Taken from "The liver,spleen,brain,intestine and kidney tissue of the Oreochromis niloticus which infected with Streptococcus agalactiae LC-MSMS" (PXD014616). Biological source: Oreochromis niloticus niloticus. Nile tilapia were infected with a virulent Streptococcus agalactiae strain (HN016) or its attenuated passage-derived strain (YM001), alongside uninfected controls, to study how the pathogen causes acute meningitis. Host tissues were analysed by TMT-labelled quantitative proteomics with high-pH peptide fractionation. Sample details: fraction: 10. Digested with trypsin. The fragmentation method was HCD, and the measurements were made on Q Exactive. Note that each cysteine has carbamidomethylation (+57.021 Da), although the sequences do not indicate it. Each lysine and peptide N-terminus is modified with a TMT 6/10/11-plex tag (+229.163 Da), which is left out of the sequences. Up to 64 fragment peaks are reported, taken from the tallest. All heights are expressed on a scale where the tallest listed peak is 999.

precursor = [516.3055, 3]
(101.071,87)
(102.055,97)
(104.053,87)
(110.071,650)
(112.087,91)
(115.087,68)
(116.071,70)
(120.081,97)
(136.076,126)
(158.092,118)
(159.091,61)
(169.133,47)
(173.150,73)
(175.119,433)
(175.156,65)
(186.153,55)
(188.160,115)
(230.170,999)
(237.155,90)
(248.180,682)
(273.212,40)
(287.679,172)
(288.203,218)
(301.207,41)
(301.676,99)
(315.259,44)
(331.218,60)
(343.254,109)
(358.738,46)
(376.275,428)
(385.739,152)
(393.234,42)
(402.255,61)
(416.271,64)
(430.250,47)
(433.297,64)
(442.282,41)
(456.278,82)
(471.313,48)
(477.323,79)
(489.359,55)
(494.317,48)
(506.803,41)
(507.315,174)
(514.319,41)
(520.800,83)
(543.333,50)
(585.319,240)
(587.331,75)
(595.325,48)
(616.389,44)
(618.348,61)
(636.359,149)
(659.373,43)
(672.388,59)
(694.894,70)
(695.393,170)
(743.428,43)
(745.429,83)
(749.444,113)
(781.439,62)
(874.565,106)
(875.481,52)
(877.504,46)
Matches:
1) SREPVLEMK - almost certain, 99%
Precursor mass error: -0.5 ppm | Matched intensity: 36% | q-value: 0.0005 | Protein: Syntaxin binding protein 3 (STXBP3, I3JNS7) | Order not fixed by the main ion series: S1-R2, P4-V5
Matched peaks:
376.275,y1
507.315,y2
636.359,y3
749.444,y4
237.155,b2(2+)
301.676,b3(2+)
456.278,b6(2+)
520.800,b7(2+)
618.348,y3-H2O
585.319,b3-NH3
781.439,b5-NH3
102.055,imm E
104.053,imm M
112.087,imm R-NH3
230.170,whole tag